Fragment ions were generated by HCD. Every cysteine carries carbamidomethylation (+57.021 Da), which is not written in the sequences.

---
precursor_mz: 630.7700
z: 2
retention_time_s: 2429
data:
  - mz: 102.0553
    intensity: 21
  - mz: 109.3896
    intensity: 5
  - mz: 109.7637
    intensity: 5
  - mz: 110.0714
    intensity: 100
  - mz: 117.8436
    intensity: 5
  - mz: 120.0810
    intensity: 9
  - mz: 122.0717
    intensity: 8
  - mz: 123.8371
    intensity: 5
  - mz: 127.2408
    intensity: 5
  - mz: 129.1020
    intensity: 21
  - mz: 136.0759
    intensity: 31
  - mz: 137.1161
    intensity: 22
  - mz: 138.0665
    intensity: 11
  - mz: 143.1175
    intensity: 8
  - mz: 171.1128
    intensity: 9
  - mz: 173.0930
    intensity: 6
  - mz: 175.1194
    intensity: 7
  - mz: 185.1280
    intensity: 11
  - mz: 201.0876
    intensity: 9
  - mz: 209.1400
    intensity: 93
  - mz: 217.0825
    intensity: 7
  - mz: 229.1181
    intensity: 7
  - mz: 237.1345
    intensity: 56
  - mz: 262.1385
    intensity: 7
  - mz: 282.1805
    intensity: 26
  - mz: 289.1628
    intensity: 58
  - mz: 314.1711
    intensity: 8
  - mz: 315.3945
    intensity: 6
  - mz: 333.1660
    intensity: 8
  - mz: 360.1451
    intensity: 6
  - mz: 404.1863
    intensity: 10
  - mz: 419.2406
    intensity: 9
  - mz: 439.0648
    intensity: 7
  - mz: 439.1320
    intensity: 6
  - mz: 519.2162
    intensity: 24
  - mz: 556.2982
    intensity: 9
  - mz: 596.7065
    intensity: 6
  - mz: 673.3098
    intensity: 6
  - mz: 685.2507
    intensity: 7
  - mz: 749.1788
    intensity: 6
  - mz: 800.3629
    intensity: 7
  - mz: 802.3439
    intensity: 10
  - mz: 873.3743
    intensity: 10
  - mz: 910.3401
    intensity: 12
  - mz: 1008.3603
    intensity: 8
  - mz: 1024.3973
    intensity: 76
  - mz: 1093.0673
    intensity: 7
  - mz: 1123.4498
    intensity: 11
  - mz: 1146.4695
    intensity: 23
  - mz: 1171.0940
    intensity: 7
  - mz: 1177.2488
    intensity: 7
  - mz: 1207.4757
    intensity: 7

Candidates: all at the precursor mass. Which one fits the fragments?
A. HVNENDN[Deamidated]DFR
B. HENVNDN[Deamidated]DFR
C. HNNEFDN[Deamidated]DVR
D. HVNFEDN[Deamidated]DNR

The answer is HVNFEDN[Deamidated]DNR, option D. b and y ions matched: 5 for A, 2 for B, 2 for C and 8 for D.

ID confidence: 99%
Fragment matches:
102.0553 immonium E
110.0714 immonium H
120.0810 immonium F
175.1194 y1
209.1400 a2
237.1345 b2
289.1628 y2
333.1660 b3-H2O
404.1863 y3
519.2162 y4
910.3401 y7
1024.3973 y8
1123.4498 y9